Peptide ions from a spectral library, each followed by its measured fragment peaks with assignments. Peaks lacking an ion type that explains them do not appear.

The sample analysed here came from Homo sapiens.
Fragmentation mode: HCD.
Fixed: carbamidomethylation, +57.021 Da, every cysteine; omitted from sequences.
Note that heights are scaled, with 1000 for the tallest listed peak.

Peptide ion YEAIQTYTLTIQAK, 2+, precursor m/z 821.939
136.076 | 132 <immonium Y>;
147.113 | 31 <y(1)>;
157.134 | 31 <int(AI-CO)>;
185.128 | 21 <int(AI)>;
201.121 | 19 <y(2)-NH3>;
218.150 | 41 <y(2)>;
242.151 | 25 <int(IQ)>;
265.120 | 234 <a(2)>;
293.114 | 541 <b(2)>;
313.189 | 36 <int(AIQ)>;
328.198 | 34 <y(3)-H2O>;
329.186 | 24 <y(3)-NH3>;
346.208 | 183 <y(3)>;
364.151 | 925 <b(3)>;
449.241 | 328 <a(4)>;
459.291 | 140 <y(4)>;
477.236 | 292 <b(4)>;
560.345 | 162 <y(5)>;
574.817 | 38 <y(10)-H2O²⁺>;
583.829 | 38 <y(10)²⁺>;
587.285 | 25 <b(5)-H2O>;
605.294 | 162 <b(5)>;
640.369 | 38 <y(11)²⁺>;
666.891 | 29 <y(12)-H2O²⁺>;
667.378 | 99 <y(12)-NH3²⁺>;
673.427 | 125 <y(6)>;
706.347 | 44 <b(6)>;
740.408 | 31 <y(13)²⁺>;
774.476 | 330 <y(7)>;
812.935 | 347 <parent-H2O²⁺>;
869.411 | 49 <b(7)>;
937.533 | 400 <y(8)>;
1038.585 | 691 <y(9)>;
1148.629 | 84 <y(10)-H2O>;
1149.624 | 153 <y(10)-NH3>;
1166.646 | 1000 <y(10)>;
1279.718 | 177 <y(11)>;
1350.763 | 252 <y(12)>
Certainty: secure, 99%